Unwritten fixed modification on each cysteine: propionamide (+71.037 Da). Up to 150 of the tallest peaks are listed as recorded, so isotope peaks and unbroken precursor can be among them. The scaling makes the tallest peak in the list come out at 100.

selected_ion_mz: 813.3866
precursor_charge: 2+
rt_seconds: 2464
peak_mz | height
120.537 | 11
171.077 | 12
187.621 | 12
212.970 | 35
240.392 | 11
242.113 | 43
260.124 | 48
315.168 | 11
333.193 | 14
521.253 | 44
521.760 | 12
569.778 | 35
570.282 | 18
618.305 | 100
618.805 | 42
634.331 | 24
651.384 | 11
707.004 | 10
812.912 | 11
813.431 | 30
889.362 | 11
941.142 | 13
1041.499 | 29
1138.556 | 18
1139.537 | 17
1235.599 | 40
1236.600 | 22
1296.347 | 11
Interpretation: STAMPPPPGSSGPEWK
Reliability: 90%
Competing matches: none close
Formula: C72H108N18O23S; Explained intensity: 67%; Backbone bonds with an ion: 5 of 15; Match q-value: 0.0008; Taxon: Bos taurus; Observed mass: 1624.759 Da; Specificity: one end was not made by the enzyme; Stretches of unproven order: S1-A3, P7-E14, W15-K16
Peak annotations: 333.19: y2 +WK, 1041.50: y10, 521.25: y10^2+, 1138.56: y11 +P, 569.78: y11^2+, 1235.60: y12 +P, 618.31: y12^2+, 260.12: b3 +STA, 171.08: b2-H2O, 242.11: b3-H2O, 570.28: y11^2+ 13C, 618.81: y12^2+ 13C, 1236.60: y12 13C

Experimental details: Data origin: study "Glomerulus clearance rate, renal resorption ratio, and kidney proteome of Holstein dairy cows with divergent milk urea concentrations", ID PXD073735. The sample was taken from Bos taurus. Recorded for this sample: strain: German Holstein; material: kidney cortex and medulla; medium: total mixed ration, 15% crude protein. Proteolysis was carried out with trypsin. Recorded on Q Exactive HF.